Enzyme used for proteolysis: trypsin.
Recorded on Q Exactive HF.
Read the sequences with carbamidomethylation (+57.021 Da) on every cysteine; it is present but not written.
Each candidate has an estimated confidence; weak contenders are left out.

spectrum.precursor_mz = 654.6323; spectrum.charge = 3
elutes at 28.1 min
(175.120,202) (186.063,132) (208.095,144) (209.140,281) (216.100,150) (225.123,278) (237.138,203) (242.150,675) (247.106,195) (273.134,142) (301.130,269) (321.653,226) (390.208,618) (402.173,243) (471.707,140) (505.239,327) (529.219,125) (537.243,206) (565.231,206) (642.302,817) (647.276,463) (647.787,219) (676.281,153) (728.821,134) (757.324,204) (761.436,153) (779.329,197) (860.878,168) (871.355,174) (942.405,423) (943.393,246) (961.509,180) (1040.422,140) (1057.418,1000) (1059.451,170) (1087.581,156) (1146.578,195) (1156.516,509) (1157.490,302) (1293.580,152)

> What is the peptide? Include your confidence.
IQYTYHVDANDHDQSR
Confidence: 0.99

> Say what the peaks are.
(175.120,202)[y1] (186.063,132)[unknown] (208.095,144)[unknown] (209.140,281)[internal HV-28] (216.100,150)[internal QS] (225.123,278)[b2-17] (237.138,203)[internal HV] (242.150,675)[b2] (247.106,195)[unknown] (273.134,142)[internal YH-28] (301.130,269)[internal YH] (321.653,226)[y5^2] (390.208,618)[y3] (402.173,243)[unknown] (471.707,140)[y8^2] (505.239,327)[y4] (529.219,125)[y9^2] (537.243,206)[unknown] (565.231,206)[unknown] (642.302,817)[y5] (647.276,463)[y11^2] (647.787,219)[unknown] (676.281,153)[unknown] (728.821,134)[y12^2] (757.324,204)[y6] (761.436,153)[unknown] (779.329,197)[y13^2] (860.878,168)[y14^2] (871.355,174)[y7] (942.405,423)[y8] (943.393,246)[unknown] (961.509,180)[unknown] (1040.422,140)[y9-17] (1057.418,1000)[y9] (1059.451,170)[unknown] (1087.581,156)[unknown] (1146.578,195)[unknown] (1156.516,509)[y10] (1157.490,302)[unknown] (1293.580,152)[y11]